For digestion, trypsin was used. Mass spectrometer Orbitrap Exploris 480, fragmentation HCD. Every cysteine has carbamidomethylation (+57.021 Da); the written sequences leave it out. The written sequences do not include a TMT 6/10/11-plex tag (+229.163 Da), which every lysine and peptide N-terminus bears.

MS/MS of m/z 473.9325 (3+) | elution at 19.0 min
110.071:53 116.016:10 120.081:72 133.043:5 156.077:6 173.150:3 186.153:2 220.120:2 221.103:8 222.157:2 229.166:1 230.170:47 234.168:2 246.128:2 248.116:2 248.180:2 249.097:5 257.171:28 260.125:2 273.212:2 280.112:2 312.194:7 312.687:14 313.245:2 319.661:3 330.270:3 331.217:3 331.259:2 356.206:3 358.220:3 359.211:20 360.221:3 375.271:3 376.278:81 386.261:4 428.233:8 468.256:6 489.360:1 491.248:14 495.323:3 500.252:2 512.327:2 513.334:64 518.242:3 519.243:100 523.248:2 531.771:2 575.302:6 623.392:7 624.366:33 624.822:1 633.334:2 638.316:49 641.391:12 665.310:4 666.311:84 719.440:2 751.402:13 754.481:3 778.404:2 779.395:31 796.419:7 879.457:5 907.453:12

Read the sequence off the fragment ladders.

The precursor m/z of 473.9325 at charge 3+ translates to a neutral mass of 1418.776 Da.

Starting from water plus a proton (19.018), the y series reads from the C-terminus:
y1 376.278: +357.260 = K(+229.16)
y2 513.334: +137.056 = H
y3 641.391: +128.057 = Q
y4 754.481: +113.090 = L/I
Spacing between the final y ion and MH+: 665.30 = a gap that this step does not resolve

Reading from the N-terminal end, the b series starts at a proton (1.007):
b1 359.211: +358.204 = E with the terminal +229.16
b2 519.243: +160.032 = C(+57.02)
b3 666.311: +147.068 = F
b4 779.395: +113.084 = L/I
b5 907.453: +128.058 = Q
MH+ minus water minus the last b ion: 494.32 = maybe H + K(+229.16); order not shown

The peptide that matches is ECFLQHK, with a calculated mass of 1418.775 Da. Note that the steps do not separate L from I.

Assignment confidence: 0.99
Annotated peaks:
imm. H	110.07
imm. F	120.08
imm. C(cam)	133.04
tag ion	230.17
y2^2	257.17
y3-17^2	312.69
a1	331.22
b1	359.21
y1	376.28
prec-17^3	468.26
a2	491.25
y2-18	495.32
y2	513.33
b2	519.24
y3-17	624.37
a3	638.32
y3	641.39
b3	666.31
a4	751.40
y4	754.48
b4	779.40
a5	879.46
b5	907.45